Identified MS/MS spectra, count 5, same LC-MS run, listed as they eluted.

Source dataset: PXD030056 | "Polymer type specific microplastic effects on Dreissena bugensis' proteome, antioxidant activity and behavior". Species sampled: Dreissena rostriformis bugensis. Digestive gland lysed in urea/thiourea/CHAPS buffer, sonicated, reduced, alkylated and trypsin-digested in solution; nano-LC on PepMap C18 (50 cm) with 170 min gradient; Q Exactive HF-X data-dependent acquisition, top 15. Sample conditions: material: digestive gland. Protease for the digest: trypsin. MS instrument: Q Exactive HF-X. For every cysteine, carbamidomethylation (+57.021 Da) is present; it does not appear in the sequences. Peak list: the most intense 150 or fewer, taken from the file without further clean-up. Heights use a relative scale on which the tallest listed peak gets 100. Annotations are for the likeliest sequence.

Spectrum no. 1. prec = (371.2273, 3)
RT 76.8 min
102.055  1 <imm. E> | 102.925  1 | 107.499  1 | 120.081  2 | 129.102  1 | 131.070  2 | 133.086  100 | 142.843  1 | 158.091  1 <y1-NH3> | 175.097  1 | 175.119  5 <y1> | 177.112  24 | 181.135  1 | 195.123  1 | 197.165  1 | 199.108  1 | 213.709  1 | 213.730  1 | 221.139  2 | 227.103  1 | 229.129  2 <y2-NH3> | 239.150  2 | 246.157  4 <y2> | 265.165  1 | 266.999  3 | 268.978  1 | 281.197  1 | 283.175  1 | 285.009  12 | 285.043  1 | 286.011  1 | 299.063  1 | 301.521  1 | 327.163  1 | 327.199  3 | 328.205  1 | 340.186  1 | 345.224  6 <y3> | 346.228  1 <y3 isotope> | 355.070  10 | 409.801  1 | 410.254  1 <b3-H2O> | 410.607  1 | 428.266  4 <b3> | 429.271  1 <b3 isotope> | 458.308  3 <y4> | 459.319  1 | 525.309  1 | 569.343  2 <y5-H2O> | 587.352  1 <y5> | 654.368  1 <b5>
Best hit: KWIPELVAR
How sure: 90%
PTMs: none
Error: +4.6 ppm
Cleavages seen: 6 of 8
Protein match: methylmalonate-semialdehyde dehydrogenase (CoA acylating) (DPMN_094828, A0A9D4L5R8)

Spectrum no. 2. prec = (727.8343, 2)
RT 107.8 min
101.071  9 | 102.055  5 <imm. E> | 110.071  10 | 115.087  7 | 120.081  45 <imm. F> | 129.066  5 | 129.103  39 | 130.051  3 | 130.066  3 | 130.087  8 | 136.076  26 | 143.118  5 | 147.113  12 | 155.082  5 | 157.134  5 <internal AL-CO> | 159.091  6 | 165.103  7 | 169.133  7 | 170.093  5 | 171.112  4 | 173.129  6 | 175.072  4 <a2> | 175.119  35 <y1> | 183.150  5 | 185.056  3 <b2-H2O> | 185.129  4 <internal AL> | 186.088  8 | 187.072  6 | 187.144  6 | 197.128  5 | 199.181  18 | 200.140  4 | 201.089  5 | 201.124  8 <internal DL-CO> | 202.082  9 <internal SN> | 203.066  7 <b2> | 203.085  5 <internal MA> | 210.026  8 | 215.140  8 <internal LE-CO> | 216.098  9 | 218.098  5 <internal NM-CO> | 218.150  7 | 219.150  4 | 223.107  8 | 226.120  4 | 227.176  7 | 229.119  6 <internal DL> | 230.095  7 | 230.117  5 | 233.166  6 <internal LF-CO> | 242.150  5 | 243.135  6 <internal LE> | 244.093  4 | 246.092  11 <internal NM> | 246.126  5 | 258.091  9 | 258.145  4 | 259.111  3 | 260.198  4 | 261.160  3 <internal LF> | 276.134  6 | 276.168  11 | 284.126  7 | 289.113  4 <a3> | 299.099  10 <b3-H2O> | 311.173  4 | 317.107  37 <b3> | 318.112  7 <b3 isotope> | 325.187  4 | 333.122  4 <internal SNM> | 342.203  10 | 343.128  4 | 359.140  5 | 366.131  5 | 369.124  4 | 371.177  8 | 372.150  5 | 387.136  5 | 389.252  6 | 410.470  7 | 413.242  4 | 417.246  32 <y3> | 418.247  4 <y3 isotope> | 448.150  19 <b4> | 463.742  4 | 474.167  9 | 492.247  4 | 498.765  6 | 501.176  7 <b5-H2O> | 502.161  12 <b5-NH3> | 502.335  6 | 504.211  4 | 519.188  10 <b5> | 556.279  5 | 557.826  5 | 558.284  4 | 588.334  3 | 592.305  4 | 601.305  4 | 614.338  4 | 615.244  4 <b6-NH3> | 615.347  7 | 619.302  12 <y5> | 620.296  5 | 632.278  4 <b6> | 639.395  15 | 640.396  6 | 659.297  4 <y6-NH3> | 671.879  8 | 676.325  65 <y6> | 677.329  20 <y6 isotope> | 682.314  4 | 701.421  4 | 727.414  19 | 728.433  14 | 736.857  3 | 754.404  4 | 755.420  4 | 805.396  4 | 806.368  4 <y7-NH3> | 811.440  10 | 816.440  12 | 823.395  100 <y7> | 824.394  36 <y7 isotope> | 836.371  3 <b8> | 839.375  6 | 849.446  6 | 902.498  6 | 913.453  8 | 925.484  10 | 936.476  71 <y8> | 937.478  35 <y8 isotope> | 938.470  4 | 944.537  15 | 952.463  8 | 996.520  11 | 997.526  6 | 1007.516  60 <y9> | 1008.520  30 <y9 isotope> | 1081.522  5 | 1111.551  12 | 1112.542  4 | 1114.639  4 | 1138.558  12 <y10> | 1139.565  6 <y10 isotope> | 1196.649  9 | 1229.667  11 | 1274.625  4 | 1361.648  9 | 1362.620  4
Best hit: DSNMALFGSDLER
How sure: 99%
PTMs: none
Error: +2.3 ppm
Cleavages seen: 9 of 12

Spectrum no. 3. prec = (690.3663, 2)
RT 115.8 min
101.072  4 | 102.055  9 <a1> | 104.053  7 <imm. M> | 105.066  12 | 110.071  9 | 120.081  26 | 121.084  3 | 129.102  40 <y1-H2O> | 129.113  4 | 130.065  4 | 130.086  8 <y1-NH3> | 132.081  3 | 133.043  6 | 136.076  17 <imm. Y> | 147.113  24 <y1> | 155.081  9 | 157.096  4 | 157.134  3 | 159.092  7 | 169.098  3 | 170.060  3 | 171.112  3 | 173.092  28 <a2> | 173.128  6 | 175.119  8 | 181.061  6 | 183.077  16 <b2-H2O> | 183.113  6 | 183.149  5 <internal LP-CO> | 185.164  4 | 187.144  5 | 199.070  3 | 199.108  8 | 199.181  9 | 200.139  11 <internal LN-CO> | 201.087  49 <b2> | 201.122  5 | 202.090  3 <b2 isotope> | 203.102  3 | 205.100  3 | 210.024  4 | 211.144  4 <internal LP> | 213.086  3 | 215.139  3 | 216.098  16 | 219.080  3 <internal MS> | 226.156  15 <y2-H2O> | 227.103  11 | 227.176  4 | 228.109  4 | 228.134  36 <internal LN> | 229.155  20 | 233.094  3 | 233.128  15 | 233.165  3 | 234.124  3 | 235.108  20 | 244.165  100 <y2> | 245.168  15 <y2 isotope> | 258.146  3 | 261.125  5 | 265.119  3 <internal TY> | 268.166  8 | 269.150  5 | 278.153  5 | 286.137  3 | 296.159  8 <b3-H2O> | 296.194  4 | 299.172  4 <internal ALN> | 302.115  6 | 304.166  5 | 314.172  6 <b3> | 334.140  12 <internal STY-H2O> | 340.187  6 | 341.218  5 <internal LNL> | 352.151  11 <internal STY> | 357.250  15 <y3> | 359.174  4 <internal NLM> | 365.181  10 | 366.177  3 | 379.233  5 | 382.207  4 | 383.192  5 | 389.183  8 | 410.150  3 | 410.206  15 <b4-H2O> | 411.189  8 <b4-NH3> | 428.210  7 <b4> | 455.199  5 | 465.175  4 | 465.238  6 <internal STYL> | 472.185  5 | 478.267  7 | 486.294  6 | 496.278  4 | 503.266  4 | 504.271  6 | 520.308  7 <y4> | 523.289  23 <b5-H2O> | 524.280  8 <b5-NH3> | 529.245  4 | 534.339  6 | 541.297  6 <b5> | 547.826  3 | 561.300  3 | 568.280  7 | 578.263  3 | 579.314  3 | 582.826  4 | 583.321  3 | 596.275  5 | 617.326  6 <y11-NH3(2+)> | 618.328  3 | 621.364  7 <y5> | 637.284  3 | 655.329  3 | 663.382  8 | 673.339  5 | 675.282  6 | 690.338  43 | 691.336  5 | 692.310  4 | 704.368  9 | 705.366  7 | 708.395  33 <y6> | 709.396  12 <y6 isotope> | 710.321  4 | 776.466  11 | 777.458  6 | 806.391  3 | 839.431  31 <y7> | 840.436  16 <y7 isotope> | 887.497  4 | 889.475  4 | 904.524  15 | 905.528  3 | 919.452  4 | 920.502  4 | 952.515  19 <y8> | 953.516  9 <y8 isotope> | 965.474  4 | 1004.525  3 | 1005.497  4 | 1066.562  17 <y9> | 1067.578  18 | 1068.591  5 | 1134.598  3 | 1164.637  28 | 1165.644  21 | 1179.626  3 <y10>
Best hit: EALNLMSTYLPK
How sure: 99%
PTMs: none
Error: +1.0 ppm
Cleavages seen: 10 of 11
Protein match: 26S proteasome non-ATPase regulatory subunit 1/RPN2 N-terminal domain-containing protein (DPMN_138149, A0A9D4G390)

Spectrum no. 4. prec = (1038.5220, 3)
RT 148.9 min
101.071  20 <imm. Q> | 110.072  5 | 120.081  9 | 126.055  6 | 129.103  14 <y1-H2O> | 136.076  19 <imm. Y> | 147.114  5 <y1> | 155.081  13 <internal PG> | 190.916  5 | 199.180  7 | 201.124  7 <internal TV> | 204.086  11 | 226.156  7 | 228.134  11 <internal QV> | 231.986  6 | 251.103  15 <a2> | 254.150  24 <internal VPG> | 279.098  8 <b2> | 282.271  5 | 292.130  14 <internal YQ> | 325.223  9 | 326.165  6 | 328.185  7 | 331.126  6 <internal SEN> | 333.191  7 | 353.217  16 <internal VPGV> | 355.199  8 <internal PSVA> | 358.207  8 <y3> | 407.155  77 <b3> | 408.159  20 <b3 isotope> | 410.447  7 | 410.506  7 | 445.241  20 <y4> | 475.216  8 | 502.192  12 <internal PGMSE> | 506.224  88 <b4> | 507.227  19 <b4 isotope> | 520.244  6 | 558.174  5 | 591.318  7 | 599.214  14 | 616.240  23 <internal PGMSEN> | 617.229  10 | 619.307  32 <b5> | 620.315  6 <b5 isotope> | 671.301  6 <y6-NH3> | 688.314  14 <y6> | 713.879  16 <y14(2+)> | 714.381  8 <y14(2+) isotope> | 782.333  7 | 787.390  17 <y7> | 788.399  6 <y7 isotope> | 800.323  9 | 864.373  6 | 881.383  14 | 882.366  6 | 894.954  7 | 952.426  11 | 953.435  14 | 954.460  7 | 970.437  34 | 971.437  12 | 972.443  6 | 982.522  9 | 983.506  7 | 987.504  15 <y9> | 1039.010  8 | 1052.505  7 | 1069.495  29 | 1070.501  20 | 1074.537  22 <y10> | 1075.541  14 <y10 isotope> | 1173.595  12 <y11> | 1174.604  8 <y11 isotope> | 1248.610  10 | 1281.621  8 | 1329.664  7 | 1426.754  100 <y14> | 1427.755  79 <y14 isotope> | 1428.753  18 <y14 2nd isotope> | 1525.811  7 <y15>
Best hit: DYQVLPGMSENPSVAVPGVVSTVVQDSPNK
How sure: 90%
PTMs: none
Error: +1.8 ppm
Cleavages seen: 14 of 29
Protein match: Splicing factor U2AF subunit (DPMN_024274, A0A9D4RC58)

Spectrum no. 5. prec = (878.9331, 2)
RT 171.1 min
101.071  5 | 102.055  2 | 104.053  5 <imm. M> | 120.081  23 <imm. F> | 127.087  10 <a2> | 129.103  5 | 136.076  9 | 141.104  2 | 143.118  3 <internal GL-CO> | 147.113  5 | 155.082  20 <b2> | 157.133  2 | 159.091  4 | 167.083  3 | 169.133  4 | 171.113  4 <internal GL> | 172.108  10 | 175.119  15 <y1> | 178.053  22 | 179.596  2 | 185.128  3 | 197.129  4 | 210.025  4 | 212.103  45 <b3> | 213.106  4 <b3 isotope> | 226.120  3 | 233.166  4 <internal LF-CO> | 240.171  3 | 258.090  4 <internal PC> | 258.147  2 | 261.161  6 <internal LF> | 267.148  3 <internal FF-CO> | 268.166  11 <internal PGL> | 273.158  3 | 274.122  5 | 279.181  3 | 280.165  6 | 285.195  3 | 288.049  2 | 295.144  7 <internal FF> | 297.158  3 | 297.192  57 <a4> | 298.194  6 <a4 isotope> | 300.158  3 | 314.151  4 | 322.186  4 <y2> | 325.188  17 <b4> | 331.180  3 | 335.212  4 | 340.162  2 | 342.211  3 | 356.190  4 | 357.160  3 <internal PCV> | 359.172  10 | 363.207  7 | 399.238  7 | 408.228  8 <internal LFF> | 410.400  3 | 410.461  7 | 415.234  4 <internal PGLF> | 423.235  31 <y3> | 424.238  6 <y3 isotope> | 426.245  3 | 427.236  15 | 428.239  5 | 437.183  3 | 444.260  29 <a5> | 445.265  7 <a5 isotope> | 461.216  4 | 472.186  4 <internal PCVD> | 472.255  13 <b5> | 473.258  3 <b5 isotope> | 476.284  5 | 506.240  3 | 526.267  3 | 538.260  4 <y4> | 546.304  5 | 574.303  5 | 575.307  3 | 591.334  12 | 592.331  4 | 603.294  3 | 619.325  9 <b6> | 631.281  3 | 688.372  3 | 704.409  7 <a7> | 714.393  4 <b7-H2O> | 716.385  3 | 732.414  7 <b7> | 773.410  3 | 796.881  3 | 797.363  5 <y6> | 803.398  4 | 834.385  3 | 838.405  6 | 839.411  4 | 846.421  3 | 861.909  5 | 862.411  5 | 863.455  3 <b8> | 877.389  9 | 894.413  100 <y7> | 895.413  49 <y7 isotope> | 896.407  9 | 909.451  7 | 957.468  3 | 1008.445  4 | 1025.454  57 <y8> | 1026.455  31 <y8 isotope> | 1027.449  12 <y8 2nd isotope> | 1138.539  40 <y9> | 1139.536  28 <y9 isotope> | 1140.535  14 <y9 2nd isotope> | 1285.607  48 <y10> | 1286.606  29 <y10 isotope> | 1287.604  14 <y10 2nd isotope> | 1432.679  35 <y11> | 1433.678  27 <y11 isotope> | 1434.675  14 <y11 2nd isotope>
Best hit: GPGLFFLMPCVDTFR
How sure: 99%
PTMs: only the fixed ones
Error: +2.3 ppm
Cleavages seen: 12 of 14